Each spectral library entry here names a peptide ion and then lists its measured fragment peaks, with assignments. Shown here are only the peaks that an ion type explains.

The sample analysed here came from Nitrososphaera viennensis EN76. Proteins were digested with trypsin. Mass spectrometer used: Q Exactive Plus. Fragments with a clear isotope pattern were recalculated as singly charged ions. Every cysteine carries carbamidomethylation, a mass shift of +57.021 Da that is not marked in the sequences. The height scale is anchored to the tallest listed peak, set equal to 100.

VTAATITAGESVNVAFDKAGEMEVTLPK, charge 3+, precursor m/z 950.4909
201.123	29	b2
214.118	4	int(VN)
215.140	5	int(TI)
226.155	16	y2-18
244.129	23	int(DK)
244.165	100	y2
254.150	67	b3-18
272.161	30	b3
315.203	9	a4
343.198	20	b4
345.178	5	int(TAAT)
357.249	9	y3
426.234	36	b5-18
444.245	17	b5
458.304	4	y4
539.318	24	b6-18
1003.515	10	y9
1202.649	8	y11
1203.624	20	y23^2+
1317.669	7	y12
1464.754	12	y13
1535.785	39	y14
1748.890	13	y16
2121.058	58	y20
2192.092	46	y21
2293.137	85	b23
Estimated probability: 99%

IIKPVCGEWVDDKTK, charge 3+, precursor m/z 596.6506
129.102	100	y1-18
130.086	2	y1-17
147.113	6	y1
159.092	58	immonium W
169.134	19	b3-18^2+
197.129	8	int(PV)
199.180	64	a2
227.174	16	b2
230.150	6	y2-18
242.186	4	int(IK)
248.161	7	y2
325.223	5	int(KPV)
347.102	4	int(CGE)
357.158	5	int(PVC)
376.255	17	y3
491.281	18	y4
543.222	9	int(PVCGE)
606.309	43	y5
705.377	23	y6
729.306	3	int(PVCGEW)
781.391	13	y13^2+
891.459	32	y7
897.486	15	b8
1077.528	11	y9
1237.553	8	y10
1433.673	36	y12
Estimated probability: 99%

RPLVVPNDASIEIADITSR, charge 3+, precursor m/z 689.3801
173.128	11	int(SI-28)
175.119	10	y1
201.123	4	int(SI)
212.103	3	int(PN)
215.139	9	int(IT)
243.133	14	int(IE)
254.161	1	b2
262.151	4	y2
327.130	37	int(PND)
330.167	3	int(SIE)
363.198	17	y3
398.166	6	int(PNDA)
401.203	1	int(ASIE)
426.201	3	int(VPND)
446.253	4	b8^2+
466.317	18	b4
476.282	40	y4
481.775	6	b9^2+
516.289	5	b10-18^2+
537.387	9	a5
565.382	100	b5
572.832	2	b11-18^2+
591.310	44	y5
662.347	94	y6
775.433	75	y7
886.463	7	y8-18
891.505	49	b8
904.473	98	y8
962.540	19	b9
1017.556	12	y9
1031.563	67	b10-18
1049.573	46	b10
1104.590	26	y10
1162.668	8	b11
1291.700	27	b12
Estimated probability: 99%

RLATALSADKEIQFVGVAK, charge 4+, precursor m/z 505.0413
147.112	10	y1
159.077	3	int(SA)
201.125	2	y2-17
218.150	25	y2
244.129	5	int(DK)
341.228	5	b3
374.239	33	y4
414.283	3	a4
424.266	13	b4-18
442.278	14	b4
473.307	12	y5
485.320	23	a5
495.302	2	b5-18
513.314	100	b5
578.820	2	b11^2+
598.404	6	a6
620.381	20	y6
626.395	19	b6
635.366	4	b12^2+
713.432	3	b7
748.438	2	y7
861.517	10	y8
990.557	12	y9
1391.755	25	y13
Estimated probability: 99%